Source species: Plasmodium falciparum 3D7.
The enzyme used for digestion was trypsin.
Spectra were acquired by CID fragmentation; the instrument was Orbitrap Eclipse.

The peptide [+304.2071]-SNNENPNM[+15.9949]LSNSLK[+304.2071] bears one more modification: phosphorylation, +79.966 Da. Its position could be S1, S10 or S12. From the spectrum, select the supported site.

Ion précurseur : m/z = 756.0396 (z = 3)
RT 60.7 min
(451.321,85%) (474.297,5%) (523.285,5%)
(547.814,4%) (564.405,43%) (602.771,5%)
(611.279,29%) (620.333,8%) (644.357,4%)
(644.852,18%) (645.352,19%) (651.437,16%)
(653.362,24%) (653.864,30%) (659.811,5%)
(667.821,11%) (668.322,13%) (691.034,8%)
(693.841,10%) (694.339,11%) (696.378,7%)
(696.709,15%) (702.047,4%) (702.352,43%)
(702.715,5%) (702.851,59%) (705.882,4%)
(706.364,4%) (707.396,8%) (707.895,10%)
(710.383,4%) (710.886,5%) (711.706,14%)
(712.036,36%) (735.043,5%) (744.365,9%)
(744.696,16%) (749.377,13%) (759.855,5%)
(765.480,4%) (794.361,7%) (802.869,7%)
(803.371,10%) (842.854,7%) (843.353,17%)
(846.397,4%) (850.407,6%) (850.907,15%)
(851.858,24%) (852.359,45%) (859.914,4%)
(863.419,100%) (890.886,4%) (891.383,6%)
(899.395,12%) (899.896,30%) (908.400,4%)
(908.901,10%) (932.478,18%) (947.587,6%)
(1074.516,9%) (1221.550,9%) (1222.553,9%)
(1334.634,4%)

With the modification at S10, the peptide reads [+304.2071]-SNNENPNM[+15.9949]LS[+79.9663]NSLK[+304.2071]. The signal assigned to y3 at 651.437 and y4 at 765.480 is compatible with S10 and not with S12. S10, not S1, is consistent with y9++ at 702.352, b5 at 863.419 and y5 at 932.478.

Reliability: 0.98
Explained peaks: 863.419 -> b5 | 451.321 -> y1 | 702.851 -> y9++ isotope | 702.352 -> y9++ | 564.405 -> y2 | 653.864 -> y9-H3PO4++ isotope | 653.362 -> y9-H3PO4++ | 932.478 -> y5 | 651.437 -> y3 | 749.377 -> b4 | 694.339 -> y9-NH3++ isotope | 693.841 -> y9-NH3++ | 1222.553 -> b8 isotope | 1074.516 -> b7 | 1221.550 -> b8 | 620.333 -> b3 | 947.587 -> y6-H3PO4 | 474.297 -> y6-H3PO4++ | 523.285 -> y6++ | 710.886 -> y10-H3PO4++ isotope | 1334.634 -> b9 | 710.383 -> y10-H3PO4++ | 846.397 -> b5-NH3 | 547.814 -> y7-H3PO4++ | 765.480 -> y4